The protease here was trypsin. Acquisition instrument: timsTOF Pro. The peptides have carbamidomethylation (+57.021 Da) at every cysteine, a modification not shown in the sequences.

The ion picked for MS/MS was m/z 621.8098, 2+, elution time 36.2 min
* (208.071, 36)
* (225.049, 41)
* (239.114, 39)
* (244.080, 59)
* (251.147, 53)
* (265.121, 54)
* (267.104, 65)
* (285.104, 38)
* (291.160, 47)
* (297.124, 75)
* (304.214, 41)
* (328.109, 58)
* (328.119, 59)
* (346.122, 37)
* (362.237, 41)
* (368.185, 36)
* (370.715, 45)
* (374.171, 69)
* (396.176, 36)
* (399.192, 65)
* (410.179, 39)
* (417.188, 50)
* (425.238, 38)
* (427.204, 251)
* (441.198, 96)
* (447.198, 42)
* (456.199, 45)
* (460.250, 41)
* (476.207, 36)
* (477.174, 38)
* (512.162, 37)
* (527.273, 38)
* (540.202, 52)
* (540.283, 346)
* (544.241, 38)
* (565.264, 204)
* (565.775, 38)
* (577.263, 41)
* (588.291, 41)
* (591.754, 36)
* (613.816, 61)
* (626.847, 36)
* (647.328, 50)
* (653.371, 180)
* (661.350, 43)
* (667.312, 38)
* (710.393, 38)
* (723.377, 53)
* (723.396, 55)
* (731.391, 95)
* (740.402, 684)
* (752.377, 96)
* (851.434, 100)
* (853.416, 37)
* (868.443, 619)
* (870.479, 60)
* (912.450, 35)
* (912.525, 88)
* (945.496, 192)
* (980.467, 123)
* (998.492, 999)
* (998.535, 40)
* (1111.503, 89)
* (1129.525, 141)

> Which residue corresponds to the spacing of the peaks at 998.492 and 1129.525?
Measured gap 131.033 versus residue mass 131.040: a match to methionine (M).

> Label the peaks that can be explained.
346.12 is int EES, 374.17 is b3, 410.18 is y3-NH3, 427.20 is y3, 540.28 is y4, 565.26 is y9++, 653.37 is y5, 723.38 is y6-NH3, 740.40 is y6, 851.43 is y7-H2O, 980.47 is y8-H2O, 998.49 is y8, 1111.50 is y9-H2O, 1129.53 is y9

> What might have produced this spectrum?
1. LMEESLLHDR - very high

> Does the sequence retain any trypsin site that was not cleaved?
None present.